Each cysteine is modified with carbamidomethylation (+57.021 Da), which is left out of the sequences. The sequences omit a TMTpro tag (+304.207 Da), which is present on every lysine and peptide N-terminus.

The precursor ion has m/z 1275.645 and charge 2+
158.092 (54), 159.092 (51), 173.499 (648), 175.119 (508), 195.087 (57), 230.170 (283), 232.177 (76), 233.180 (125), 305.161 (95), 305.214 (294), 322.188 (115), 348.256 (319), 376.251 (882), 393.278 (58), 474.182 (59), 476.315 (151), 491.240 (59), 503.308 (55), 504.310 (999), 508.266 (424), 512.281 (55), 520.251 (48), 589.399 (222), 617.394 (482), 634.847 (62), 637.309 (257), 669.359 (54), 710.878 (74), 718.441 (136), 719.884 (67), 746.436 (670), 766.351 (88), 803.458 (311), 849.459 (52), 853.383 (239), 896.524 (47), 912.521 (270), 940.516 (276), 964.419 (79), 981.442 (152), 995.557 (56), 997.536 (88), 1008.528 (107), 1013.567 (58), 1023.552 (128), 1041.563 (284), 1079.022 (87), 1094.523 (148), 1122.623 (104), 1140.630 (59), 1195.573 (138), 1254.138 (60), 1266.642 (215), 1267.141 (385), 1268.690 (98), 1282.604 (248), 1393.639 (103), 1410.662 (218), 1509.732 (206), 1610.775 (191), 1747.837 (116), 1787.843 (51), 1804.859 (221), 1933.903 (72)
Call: AQLEGHTVQSTLQSEEWFR, almost certain
Modified residues: only the fixed ones
Elemental formula: C106[13C]7H173N29[15N]2O36
Share of listed intensity explained: 86%
Bonds covered: 18 of 18
Neutral mass: 2549.275 Da
Residues whose order the peaks leave open: none
Fragment ions:
  175.119 y(1)
  322.188 y(2)
  508.266 y(3)
  637.309 y(4)
  766.351 y(5)
  853.383 y(6)
  981.442 y(7)
  1094.523 y(8)
  1195.573 y(9)
  1282.604 y(10)
  1410.662 y(11)
  1509.732 y(12)
  1610.775 y(13)
  1747.837 y(14)
  1804.859 y(15)
  1933.903 y(16)
  376.251 b(1)
  504.310 b(2)
  617.394 b(3)
  746.436 b(4)
  803.458 b(5)
  940.516 b(6)
  1041.563 b(7)
  1140.630 b(8)
  1268.690 b(9)
  634.847 b(9)^2+
  849.459 b(13)^2+
  158.092 y(1)-NH3
  305.161 y(2)-NH3
  491.240 y(3)-NH3
  964.419 y(7)-NH3
  1393.639 y(11)-NH3
  1787.843 y(15)-NH3
  1079.022 y(18)-H2O^2+
  1023.552 b(7)-H2O
  1122.623 b(8)-H2O
  669.359 b(10)-H2O^2+
  719.884 b(11)-H2O^2+
  348.256 a(1)
  476.315 a(2)
  589.399 a(3)
  718.441 a(4)
  912.521 a(6)
  1013.567 a(7)
  1266.642 p-H2O^2+
  1267.141 p-NH3^2+
  195.087 int GH
  474.182 int QSEE
  159.092 immonium W
  305.214 tag ion

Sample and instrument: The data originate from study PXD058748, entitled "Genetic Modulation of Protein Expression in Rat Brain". Sample organism: Rattus norvegicus. Experimental condition: material: whole brain. The protein sample was treated with trypsin for digestion. The fragmentation method was HCD, and the measurements were made on Orbitrap Fusion.